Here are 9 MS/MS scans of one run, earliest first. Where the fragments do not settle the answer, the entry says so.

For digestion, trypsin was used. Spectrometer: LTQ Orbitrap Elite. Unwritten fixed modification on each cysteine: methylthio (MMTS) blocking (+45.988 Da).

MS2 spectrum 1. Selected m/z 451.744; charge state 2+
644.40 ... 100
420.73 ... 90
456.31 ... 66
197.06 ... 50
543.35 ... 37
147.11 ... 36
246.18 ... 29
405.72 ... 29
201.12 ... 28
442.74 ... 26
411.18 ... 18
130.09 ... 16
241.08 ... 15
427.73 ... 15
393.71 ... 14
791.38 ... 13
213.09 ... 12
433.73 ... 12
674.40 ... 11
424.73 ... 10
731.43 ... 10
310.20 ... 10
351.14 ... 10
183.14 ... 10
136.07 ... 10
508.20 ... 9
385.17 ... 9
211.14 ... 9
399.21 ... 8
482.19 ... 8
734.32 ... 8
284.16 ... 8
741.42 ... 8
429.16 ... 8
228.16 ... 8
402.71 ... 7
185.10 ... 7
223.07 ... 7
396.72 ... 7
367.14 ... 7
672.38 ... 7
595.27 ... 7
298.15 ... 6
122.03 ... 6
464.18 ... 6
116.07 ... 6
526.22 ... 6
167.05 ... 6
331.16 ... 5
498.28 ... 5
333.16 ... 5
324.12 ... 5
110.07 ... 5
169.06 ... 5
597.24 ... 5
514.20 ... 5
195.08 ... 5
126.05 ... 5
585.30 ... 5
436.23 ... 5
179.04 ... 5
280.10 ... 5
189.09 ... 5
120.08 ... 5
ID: unassigned

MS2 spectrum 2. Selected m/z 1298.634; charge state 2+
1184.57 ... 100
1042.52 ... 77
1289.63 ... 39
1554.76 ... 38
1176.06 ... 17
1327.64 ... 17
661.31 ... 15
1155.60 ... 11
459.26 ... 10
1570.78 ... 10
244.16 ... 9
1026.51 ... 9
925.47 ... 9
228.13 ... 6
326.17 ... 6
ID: VQPEVDKETGETQIPNAVSDNTPK
Conf.: 90%
PTMs: none | Matched intensity: 69% | Cleavages seen: 8 of 23 | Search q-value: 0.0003
Matched peaks:
  244.16 y2 +PK
  459.26 y4 +NT
  661.31 y6 +SD
  1042.52 y10
  1155.60 y11 +I
  1570.78 y15
  228.13 b2 +VQ
  925.47 b8
  1026.51 b9 +T
  1554.76 b14
  1176.06 y22-H2O(2+)
  1289.63 parent-H2O(2+)
  326.17 int(PEV)

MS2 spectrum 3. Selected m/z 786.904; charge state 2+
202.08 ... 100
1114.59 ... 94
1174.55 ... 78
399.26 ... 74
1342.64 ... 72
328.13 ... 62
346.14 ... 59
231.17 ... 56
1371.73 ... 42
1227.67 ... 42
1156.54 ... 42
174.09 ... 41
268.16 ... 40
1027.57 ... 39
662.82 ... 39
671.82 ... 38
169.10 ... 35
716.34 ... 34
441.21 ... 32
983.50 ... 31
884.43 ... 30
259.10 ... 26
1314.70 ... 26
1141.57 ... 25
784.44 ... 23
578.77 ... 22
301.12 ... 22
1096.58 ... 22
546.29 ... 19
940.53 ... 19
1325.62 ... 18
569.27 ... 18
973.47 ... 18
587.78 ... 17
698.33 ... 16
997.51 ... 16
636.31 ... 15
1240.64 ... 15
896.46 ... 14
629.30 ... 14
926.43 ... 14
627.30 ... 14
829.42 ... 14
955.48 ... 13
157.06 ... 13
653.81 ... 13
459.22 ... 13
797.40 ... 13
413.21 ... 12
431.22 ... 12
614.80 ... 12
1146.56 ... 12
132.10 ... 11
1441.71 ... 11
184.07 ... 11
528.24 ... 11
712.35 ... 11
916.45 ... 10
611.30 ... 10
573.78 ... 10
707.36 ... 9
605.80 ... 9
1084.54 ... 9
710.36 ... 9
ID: unknown

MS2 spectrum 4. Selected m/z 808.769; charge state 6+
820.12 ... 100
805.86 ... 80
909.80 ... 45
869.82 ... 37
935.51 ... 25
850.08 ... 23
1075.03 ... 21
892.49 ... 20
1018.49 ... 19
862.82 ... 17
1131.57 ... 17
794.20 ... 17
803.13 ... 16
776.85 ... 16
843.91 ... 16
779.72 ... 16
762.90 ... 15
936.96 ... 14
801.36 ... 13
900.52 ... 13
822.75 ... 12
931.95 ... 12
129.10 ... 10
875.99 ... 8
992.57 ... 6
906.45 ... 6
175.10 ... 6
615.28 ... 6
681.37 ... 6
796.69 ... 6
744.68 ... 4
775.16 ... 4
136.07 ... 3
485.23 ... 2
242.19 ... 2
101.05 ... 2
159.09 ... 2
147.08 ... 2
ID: no confident match

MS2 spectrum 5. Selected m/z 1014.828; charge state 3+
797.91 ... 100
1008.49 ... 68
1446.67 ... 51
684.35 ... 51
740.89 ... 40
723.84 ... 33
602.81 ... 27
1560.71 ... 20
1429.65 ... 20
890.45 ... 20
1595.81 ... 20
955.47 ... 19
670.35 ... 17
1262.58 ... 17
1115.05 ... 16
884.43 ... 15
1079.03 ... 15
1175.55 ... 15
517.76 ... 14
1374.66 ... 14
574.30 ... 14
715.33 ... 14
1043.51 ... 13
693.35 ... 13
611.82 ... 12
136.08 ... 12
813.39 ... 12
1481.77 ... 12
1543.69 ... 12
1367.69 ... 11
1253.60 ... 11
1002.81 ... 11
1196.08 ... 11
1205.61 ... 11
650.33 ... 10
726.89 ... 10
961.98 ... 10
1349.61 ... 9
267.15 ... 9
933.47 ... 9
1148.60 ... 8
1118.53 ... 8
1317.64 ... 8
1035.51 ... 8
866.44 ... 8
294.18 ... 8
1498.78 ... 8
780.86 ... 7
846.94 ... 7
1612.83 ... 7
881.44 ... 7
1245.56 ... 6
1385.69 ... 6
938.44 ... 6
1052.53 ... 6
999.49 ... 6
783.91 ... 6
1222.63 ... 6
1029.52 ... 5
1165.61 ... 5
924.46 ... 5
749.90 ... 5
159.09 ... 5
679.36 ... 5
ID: QRPGQGLEWIGDIYPGSGSTNYNEKFK at M+1
Conf.: 85%
PTMs: none | Matched intensity: 28% | Cleavages seen: 6 of 26
Matched peaks:
  294.18 y2 +FK
  1043.51 y8
  866.44 b8
  1052.53 b9 +W
  1165.61 b10 +I
  1222.63 b11 +G
  611.82 b11(2+)
  1374.66 b25(2+)
  924.46 y7-H2O
  267.15 b2-H2O
  1035.51 b9-NH3
  517.76 b9-H2O(2+)
  1148.60 b10-NH3
  574.30 b10-H2O(2+)
  1205.61 b11-NH3
  602.81 b11-H2O(2+)
  1595.81 b14-H2O
  1008.49 parent-H2O(3+)
  136.08 immonium Y
  159.09 immonium W

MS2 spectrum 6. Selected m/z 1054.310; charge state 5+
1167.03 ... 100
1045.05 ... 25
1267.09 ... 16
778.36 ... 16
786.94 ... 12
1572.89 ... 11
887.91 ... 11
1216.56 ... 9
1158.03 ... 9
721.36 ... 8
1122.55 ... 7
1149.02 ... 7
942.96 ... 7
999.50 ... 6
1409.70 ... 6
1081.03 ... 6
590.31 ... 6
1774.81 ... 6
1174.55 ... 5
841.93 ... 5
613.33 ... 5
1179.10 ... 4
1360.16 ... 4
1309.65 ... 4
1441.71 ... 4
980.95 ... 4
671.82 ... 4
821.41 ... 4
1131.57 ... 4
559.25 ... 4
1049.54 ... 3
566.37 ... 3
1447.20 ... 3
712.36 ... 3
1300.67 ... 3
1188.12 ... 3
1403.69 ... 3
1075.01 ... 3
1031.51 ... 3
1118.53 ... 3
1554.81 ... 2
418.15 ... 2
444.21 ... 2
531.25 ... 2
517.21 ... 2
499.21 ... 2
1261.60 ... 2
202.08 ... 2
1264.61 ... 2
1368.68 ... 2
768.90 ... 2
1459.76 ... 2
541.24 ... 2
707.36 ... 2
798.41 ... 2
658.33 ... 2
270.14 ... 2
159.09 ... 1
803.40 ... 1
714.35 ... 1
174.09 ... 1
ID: no peptide assigned

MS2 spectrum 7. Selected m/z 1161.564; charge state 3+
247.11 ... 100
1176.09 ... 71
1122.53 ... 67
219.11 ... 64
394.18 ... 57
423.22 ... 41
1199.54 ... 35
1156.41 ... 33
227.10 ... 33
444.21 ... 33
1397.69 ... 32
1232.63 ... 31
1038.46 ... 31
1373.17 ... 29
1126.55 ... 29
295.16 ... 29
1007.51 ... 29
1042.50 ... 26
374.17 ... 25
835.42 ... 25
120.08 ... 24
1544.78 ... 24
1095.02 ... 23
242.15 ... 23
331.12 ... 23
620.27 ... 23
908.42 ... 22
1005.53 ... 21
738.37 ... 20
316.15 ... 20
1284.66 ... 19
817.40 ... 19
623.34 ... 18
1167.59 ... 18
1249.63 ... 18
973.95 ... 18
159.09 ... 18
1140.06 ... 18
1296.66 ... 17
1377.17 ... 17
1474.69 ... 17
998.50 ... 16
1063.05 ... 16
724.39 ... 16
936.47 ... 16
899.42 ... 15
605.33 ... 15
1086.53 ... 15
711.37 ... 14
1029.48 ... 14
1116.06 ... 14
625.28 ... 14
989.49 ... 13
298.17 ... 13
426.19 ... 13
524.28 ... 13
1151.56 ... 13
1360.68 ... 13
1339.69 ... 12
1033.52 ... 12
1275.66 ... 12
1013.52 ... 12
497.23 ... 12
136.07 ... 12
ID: no confident match

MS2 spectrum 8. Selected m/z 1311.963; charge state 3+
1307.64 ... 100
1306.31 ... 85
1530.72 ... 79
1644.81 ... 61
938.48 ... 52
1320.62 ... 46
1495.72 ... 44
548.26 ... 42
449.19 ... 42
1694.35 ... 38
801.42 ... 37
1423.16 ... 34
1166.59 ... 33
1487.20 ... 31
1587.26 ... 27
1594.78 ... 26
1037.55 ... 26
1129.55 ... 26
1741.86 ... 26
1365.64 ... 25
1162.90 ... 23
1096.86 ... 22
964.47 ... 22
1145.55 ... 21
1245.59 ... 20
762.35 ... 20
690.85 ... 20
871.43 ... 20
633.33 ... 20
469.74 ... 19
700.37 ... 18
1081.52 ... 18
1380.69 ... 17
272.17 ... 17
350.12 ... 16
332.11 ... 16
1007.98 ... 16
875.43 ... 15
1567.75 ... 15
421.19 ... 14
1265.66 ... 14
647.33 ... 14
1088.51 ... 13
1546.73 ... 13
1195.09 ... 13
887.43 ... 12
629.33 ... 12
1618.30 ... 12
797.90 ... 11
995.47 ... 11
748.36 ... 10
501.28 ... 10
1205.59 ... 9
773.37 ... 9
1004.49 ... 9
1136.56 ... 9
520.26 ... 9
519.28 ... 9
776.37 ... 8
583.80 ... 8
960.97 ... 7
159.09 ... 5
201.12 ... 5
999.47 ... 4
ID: VTCVVVDVSEEEPDVQFSWFVNNVEVHTAQTQPR
Conf.: 90%
PTMs: only the fixed ones | Matched intensity: 31% | Cleavages seen: 15 of 33 | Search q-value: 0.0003
Matched peaks:
  272.17 y2 +PR
  501.28 y4 +TQ
  629.33 y5 +Q
  700.37 y6 +A
  801.42 y7 +T
  938.48 y8 +H
  469.74 y8(2+)
  1037.55 y9 +V
  519.28 y9(2+)
  1166.59 y10 +E
  583.80 y10(2+)
  1265.66 y11 +V
  633.33 y11(2+)
  201.12 b2 +VT
  350.12 b3 +C
  449.19 b4 +V
  548.26 b5 +V
  647.33 b6 +V
  762.35 b7 +D
  332.11 b3-H2O
  421.19 a4
  520.26 a5
  159.09 immonium W

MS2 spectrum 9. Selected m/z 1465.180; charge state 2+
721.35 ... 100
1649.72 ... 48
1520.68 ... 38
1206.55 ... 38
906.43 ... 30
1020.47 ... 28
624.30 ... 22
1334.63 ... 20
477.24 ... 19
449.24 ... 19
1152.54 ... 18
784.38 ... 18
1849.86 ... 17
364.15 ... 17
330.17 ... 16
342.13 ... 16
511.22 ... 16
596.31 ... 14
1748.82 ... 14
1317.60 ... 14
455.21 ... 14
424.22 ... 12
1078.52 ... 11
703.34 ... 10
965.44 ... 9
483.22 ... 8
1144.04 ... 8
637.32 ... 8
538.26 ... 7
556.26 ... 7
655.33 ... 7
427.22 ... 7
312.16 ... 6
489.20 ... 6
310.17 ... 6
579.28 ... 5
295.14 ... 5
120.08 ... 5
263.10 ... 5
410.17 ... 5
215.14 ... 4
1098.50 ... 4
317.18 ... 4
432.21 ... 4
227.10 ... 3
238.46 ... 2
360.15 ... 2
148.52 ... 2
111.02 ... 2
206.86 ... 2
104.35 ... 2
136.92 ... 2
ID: not identified